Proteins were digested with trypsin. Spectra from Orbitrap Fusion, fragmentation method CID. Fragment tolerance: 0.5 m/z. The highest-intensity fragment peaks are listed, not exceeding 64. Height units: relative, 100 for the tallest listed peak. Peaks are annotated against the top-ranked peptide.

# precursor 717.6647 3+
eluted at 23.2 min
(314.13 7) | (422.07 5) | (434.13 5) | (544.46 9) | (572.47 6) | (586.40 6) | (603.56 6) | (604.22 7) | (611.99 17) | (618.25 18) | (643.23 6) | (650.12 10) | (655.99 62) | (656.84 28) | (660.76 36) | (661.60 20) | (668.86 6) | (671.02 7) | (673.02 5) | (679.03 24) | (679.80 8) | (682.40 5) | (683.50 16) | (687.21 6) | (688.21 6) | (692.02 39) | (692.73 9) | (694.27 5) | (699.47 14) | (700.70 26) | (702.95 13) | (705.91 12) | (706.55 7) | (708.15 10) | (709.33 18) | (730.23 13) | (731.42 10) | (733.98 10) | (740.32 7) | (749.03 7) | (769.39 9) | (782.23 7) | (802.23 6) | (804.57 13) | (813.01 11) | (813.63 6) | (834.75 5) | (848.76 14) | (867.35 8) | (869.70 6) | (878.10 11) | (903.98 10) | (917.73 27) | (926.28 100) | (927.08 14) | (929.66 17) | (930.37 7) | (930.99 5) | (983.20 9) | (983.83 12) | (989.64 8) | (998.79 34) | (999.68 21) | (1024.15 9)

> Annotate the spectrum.
544.46 [y_5+], 730.23 [y_7+], 867.35 [y_8+], 434.13 [y_8++], 692.02 [y_13++], 813.01 [y_15++], 926.28 [y_17++], 983.20 [y_18++], 769.39 [b_7+], 586.40 [b_11++], 804.57 [b_15++], 998.79 [b_19++], 989.64 [b_19-H2O++]

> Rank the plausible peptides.
DANPEEIAHGHIHGEGGHHH
Probability: 0.99

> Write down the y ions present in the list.
y5, y7, y8, y13, y15, y17 and y18.

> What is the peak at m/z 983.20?
It is y_18++ at m/z 983.20: the last 18 residues (NPEEIAHGHIHGEGGHHH), charge 2+.

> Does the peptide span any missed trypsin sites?
Count: 0.